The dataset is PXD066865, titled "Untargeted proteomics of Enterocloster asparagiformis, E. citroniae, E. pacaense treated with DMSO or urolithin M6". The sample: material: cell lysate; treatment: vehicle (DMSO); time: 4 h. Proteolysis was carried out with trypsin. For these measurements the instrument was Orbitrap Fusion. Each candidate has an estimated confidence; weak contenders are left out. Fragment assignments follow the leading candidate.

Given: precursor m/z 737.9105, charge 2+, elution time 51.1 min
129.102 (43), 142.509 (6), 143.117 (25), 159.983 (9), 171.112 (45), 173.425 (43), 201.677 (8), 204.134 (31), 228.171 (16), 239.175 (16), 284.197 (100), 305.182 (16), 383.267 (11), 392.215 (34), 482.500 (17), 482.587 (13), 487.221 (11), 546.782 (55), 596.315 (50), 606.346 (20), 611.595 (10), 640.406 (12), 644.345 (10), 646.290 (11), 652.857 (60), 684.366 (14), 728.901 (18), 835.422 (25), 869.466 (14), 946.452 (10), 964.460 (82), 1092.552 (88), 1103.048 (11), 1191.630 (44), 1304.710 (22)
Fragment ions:
- 204.13: y2 +GK
- 305.18: y3 +T
- 392.22: y4 +S
- 606.35: y6 +TL
- 835.42: y8 +ND
- 964.46: y9 +E
- 1092.55: y10 +K
- 546.78: y10++
- 1191.63: y11 +V
- 596.32: y11++
- 1304.71: y12 +I
- 652.86: y12++
- 171.11: b2 +AV
- 284.20: b3 +I
- 383.27: b4 +V
- 640.41: b6 +KE
- 869.47: b8 +ND
- 129.10: y1-H2O
- 946.45: y9-H2O
- 644.35: y12-NH3++
- 143.12: a2
- 728.90: prec-H2O++
- 228.17: int. VK
Potential peptides:
#1 AVIVKENDTLSTGK - 99%
PTMs: none
Precursor mass error: +1.7 ppm
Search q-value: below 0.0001
Order not shown by the fragments: A1-V2, N7-D8, T9-L10, G13-K14